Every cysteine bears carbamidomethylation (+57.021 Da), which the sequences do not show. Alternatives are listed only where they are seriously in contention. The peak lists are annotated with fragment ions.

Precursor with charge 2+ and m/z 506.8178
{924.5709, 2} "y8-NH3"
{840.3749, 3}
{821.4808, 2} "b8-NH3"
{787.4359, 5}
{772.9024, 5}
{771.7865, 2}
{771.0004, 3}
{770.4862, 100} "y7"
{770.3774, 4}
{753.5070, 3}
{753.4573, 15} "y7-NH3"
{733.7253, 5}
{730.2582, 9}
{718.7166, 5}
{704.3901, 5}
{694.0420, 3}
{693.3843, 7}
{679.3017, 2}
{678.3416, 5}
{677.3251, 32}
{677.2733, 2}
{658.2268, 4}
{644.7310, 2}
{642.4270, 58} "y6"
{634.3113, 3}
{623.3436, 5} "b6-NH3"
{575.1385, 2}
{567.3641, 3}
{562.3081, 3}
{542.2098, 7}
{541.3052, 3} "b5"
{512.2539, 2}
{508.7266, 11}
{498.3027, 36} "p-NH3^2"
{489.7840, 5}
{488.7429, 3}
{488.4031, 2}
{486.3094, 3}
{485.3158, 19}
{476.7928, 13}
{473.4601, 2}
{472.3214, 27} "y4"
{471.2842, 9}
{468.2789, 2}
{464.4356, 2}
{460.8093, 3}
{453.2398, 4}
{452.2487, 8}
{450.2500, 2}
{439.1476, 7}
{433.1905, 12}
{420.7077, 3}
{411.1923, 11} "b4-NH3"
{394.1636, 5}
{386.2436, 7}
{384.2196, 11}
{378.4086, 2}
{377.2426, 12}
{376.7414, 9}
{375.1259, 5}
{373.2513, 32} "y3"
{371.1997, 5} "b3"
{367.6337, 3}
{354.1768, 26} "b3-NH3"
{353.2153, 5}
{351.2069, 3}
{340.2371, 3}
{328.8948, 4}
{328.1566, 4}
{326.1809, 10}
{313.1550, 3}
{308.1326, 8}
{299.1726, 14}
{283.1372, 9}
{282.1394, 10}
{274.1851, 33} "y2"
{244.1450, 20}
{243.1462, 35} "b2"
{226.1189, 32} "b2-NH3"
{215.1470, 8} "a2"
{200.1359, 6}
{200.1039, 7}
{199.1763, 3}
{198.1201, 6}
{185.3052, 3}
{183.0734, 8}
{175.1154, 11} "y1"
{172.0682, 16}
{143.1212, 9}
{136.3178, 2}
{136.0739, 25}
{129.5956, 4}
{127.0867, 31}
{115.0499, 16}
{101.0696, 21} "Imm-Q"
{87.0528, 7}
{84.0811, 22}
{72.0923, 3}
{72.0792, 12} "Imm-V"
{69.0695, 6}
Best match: AK(+43.01)QGIVVVR (0.45) / (+43.01)-AKQGIVVVR (0.40)
The peaks do not settle the modification site.
Species: Haloferax mediterranei

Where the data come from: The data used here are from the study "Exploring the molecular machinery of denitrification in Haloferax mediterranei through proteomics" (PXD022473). Sample organism: Haloferax mediterranei ATCC 33500. Recorded for this sample: strain: R-4 (ATCC 33500); material: membrane fraction (detergent micelles); genotype: wild type; treatment: anaerobic with 50 mM nitrate (denitrifying); time: 6 days anaerobic incubation; medium: 20% salt water with 0.5% yeast extract; extract: Triton X-100 solubilised membrane proteins; method: reversed-phase peptide LC, positive ESI QTOF, Auto MS/MS. The peptides result from digestion with trypsin. Fragmentation type: CID.